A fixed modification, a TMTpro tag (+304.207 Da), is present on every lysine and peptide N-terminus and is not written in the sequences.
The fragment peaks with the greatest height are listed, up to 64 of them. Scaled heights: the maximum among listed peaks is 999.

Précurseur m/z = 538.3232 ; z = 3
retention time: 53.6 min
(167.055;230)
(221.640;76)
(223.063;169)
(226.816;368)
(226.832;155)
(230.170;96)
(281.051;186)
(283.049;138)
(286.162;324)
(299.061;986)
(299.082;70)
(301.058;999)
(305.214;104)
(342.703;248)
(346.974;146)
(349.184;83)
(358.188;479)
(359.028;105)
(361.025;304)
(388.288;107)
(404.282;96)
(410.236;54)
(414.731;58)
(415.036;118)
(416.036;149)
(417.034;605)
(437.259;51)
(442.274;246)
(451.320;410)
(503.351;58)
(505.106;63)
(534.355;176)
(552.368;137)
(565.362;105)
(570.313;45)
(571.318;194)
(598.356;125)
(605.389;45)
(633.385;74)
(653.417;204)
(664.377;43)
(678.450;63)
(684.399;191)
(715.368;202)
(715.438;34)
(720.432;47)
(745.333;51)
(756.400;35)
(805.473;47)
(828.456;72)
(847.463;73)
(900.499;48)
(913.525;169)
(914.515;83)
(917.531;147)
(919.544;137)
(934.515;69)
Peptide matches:
* HELYITTK	confident
Calculated monoisotopic mass: 1611.9481 Da | Mass error: -0.2 ppm | Matched intensity: 24%
Marked peaks:
221.640 b1^2+
286.162 b2^2+
305.214 intact tag
342.703 b3^2+
442.274 b1
451.320 y1
534.355 y2-18
552.368 y2
571.318 b2
653.417 y3
684.399 b3
847.463 b4

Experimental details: Cleavage enzyme: trypsin. The peptides were measured on Orbitrap Fusion Lumos.